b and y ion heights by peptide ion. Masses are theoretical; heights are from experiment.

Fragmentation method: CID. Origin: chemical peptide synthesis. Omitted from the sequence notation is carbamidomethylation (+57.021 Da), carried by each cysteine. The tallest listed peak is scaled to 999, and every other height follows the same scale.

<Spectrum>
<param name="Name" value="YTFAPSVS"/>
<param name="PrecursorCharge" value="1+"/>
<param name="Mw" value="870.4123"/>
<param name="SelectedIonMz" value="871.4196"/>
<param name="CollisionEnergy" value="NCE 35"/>
<productMz>389.203 412.187 460.240 483.224 580.277 607.309 667.309 766.377</productMz>
<rel>880 26 145 131 39 92 79 999</rel>
<label>"y4" "b3" "y5" "b4" "b5" "y6" "b6" "b7"</label>
</Spectrum>

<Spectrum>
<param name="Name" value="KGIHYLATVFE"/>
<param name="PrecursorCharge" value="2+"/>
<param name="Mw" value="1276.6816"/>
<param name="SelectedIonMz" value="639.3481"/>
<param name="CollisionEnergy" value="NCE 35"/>
<productMz>295.129 394.197 436.267 442.753 492.287 495.245 566.282 575.301 599.330 679.366 712.414 783.451 842.429 884.499 979.488 983.567 1130.636 1149.594</productMz>
<rel>340 30 50 60 280 30 999 10 50 30 80 100 30 110 20 629 70 40</rel>
<label>"y2" "y3" "b4" "b8^2+" "b9^2+" "y4" "y5" "y10^2+" "b5" "y6" "b6" "b7" "y7" "b8" "y8" "b9" "b10" "y10"</label>
</Spectrum>

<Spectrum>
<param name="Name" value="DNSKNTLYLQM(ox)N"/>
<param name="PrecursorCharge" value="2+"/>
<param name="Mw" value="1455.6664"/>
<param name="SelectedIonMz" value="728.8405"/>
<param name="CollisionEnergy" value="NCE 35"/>
<productMz>280.096 317.109 387.193 408.155 445.204 468.725 521.239 525.267 559.247 570.790 589.296 614.306 660.295 662.814 671.327 684.302 773.379 797.386 898.434 936.442 1012.477 1049.526 1140.572 1177.585 1227.604</productMz>
<rel>175 18 70 280 35 53 596 105 456 70 70 263 456 386 210 999 736 140 88 648 70 526 53 193 35</rel>
<label>"y2" "b3" "b7^2+" "y3" "b4" "b8^2+" "y4" "b9^2+" "b5" "y9^2+" "b10^2+" "y10^2+" "b6" "b11^2+" "y11^2+" "y5" "b7" "y6" "y7" "b8" "y8" "b9" "y9" "b10" "y10"</label>
</Spectrum>

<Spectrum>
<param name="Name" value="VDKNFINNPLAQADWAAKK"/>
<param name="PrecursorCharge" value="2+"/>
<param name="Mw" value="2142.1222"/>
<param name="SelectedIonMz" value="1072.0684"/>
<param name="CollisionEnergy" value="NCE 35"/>
<productMz>346.245 417.282 457.241 599.833 603.361 604.309 717.393 718.388 770.891 789.425 831.436 843.952 863.931 899.450 900.973 917.484 934.968 945.479 965.021 988.521 999.016 1022.534 1042.532 1101.605 1155.616 1198.658 1226.653 1312.701 1354.711 1425.749 1426.744 1539.828 1540.775 1686.896 1726.855 1797.892 1800.939 1868.929</productMz>
<rel>30 30 60 20 310 110 90 90 30 140 80 30 10 50 200 150 50 150 999 200 130 60 20 30 70 589 100 230 80 60 370 160 410 80 40 60 30 50</rel>
<label>"y3" "y4" "b4" "y11^2+" "y5" "b5" "b6" "y6" "b14^2+" "y7" "b7" "y15^2+" "b15^2+" "b16^2+" "y16^2+" "y8" "b17^2+" "b8" "y17^2+" "y9" "b18^2+" "y18^2+" "b9" "y10" "b10" "y11" "b11" "y12" "b12" "b13" "y13" "y14" "b14" "y15" "b15" "b16" "y16" "b17"</label>
</Spectrum>

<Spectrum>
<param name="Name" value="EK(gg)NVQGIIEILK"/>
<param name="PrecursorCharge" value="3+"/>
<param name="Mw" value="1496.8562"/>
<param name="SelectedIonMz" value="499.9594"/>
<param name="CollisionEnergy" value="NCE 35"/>
<productMz>147.113 260.197 293.153 308.207 357.182 364.749 372.188 373.281 385.693 393.260 442.235 457.289 486.231 506.824 563.845 585.299 615.408 619.841 676.383 684.914 713.358 728.492 770.379 785.513 883.463 913.572</productMz>
<rel>20 40 100 80 250 190 20 40 70 150 280 210 20 10 30 70 919 40 50 10 70 120 90 999 20 30</rel>
<label>"y1" "y2" "b4^2+" "y5^2+" "b5^2+" "y6^2+" "b2" "y3" "b6^2+" "y7^2+" "b7^2+" "y8^2+" "b3" "y9^2+" "y10^2+" "b4" "y5" "b10^2+" "b11^2+" "y11^2+" "b5" "y6" "b6" "y7" "b7" "y8"</label>
</Spectrum>

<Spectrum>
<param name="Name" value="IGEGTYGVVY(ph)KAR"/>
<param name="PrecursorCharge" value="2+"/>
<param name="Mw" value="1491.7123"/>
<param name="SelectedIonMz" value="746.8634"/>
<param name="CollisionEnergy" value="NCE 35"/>
<productMz>246.156 300.155 357.177 374.251 436.723 458.225 518.255 568.779 597.289 617.281 621.288 624.289 659.808 661.811 678.309 690.321 716.349 777.378 815.418 872.439 876.446 1035.502 1119.476 1136.550 1193.571 1247.571 1318.608</productMz>
<rel>50 20 20 70 70 20 70 80 539 480 70 20 90 110 20 599 809 50 250 999 40 619 30 120 70 40 90</rel>
<label>"y2" "b3" "b4" "y3" "y7^2+" "b5" "y8^2+" "y9^2+" "y10^2+" "y4" "b6" "b11^2+" "b12^2+" "y11^2+" "b7" "y12^2+" "y5" "b8" "y6" "y7" "b9" "y8" "b10" "y9" "y10" "b11" "b12"</label>
</Spectrum>

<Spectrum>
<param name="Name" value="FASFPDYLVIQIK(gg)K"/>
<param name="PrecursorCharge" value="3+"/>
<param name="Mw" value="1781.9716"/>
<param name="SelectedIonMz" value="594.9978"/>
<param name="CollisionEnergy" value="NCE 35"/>
<productMz>219.113 306.145 372.242 389.251 421.777 502.335 559.850 630.393 665.890 739.424 743.477 782.940 818.940 828.356 842.546 941.440 1040.509</productMz>
<rel>70 10 40 30 20 60 10 70 260 50 70 999 80 10 20 20 20</rel>
<label>"b2" "b3" "y5^2+" "y2" "y6^2+" "y3" "y8^2+" "y4" "y10^2+" "y11^2+" "y5" "y12^2+" "b13^2+" "b7" "y6" "b8" "b9"</label>
</Spectrum>

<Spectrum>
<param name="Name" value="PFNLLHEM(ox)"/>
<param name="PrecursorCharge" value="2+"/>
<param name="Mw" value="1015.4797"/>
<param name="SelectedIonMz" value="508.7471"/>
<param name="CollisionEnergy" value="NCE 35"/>
<productMz>166.053 245.128 295.096 359.171 361.703 426.224 432.155 460.221 472.255 545.239 585.340 658.323 722.398 772.366 851.441 919.434</productMz>
<rel>150 300 110 360 120 280 599 40 310 350 170 250 350 999 250 230</rel>
<label>"y1" "b2" "y2" "b3" "b6^2+" "b7^2+" "y3" "y7^2+" "b4" "y4" "b5" "y5" "b6" "y6" "b7" "y7"</label>
</Spectrum>

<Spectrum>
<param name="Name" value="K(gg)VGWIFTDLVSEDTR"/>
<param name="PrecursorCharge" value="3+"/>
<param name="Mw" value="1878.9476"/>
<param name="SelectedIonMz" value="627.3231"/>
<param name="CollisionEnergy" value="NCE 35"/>
<productMz>276.167 304.138 342.214 353.672 391.194 399.235 410.214 423.237 473.761 518.251 520.236 531.274 585.314 587.816 591.786 607.268 637.351 648.328 680.867 698.398 706.337 745.388 769.878 802.901 819.421 845.467 853.425 934.448 946.515 1035.495 1061.542 1174.625</productMz>
<rel>50 20 60 30 90 20 20 30 50 50 280 180 80 380 50 999 220 30 170 110 410 130 20 100 70 70 50 40 30 30 40 40</rel>
<label>"y2" "y5^2+" "b2" "y6^2+" "y3" "b3" "y7^2+" "b6^2+" "b7^2+" "y9^2+" "y4" "b8^2+" "b4" "b9^2+" "y10^2+" "y5" "b10^2+" "y11^2+" "b11^2+" "b5" "y6" "b12^2+" "y13^2+" "b13^2+" "y7" "b6" "b14^2+" "y8" "b7" "y9" "b8" "b9"</label>
</Spectrum>

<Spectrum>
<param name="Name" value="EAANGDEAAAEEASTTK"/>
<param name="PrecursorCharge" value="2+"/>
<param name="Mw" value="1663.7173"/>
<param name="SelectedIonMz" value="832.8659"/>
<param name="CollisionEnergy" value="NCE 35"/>
<productMz>248.160 272.124 349.208 386.167 418.703 436.240 443.188 454.222 489.741 507.277 554.262 558.215 611.775 636.320 640.286 687.258 697.307 732.826 758.295 765.362 768.345 836.400 900.369 907.437 978.474 1029.412 1107.516 1158.455 1222.543 1229.492 1279.565 1316.524 1393.608 1417.571 1464.645 1518.619</productMz>
<rel>20 40 100 30 30 260 10 20 10 240 30 90 30 420 40 80 110 370 140 649 50 80 120 999 689 130 340 80 170 160 450 30 180 20 50 20</rel>
<label>"y2" "b3" "y3" "b4" "y8^2+" "y4" "b5" "y9^2+" "y10^2+" "y5" "y11^2+" "b6" "y12^2+" "y6" "y13^2+" "b7" "y14^2+" "y15^2+" "b8" "y7" "y16^2+" "y8" "b10" "y9" "y10" "b11" "y11" "b12" "y12" "b13" "y13" "b14" "y14" "b15" "y15" "b16"</label>
</Spectrum>